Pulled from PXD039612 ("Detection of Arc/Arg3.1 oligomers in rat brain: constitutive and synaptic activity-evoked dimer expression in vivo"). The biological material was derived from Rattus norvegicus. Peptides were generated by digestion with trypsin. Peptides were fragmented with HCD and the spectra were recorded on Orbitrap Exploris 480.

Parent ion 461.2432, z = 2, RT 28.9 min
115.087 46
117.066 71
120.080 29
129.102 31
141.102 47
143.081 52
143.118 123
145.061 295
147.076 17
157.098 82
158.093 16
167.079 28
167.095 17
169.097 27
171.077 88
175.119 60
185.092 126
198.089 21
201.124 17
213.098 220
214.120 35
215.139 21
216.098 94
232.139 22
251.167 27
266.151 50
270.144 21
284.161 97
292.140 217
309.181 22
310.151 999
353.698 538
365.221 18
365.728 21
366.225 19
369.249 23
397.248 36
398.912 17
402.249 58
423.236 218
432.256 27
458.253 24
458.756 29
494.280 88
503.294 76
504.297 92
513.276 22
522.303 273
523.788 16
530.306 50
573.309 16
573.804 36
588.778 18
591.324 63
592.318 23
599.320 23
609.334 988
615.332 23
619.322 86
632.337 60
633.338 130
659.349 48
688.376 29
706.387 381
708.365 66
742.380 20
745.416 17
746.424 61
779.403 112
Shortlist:
- SGAPSVLPH[Carbamidomethyl], good
Mods: carbamidomethylation on H9
Molecular formula: C40H64N12O13
Precursor mass error: +0.3 ppm
Matched intensity: 70%
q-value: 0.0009
Protein: Calcium/calmodulin-dependent protein kinase type II subunit alpha (Camk2a, P11275)
Location: 470-478
Organism: Rattus norvegicus
Observed mass: 920.472 Da
Residues whose order the peaks leave open: S1-G2
Peak labels: 213.098 [y1], 310.151 [y2], 423.236 [y3], 522.303 [y4], 609.334 [y5], 706.387 [y6], 353.698 [y6^2], 145.061 [b2], 216.098 [b3], 292.140 [y2-H2O], 591.324 [y5-H2O], 688.376 [y6-H2O], 198.089 [b3-H2O], 117.066 [a2], 141.102 [int. AP-CO], 157.098 [int. PS-CO], 169.097 [int. AP], 185.092 [int. PS], 266.151 [int. PSV-H2O], 284.161 [int. PSV]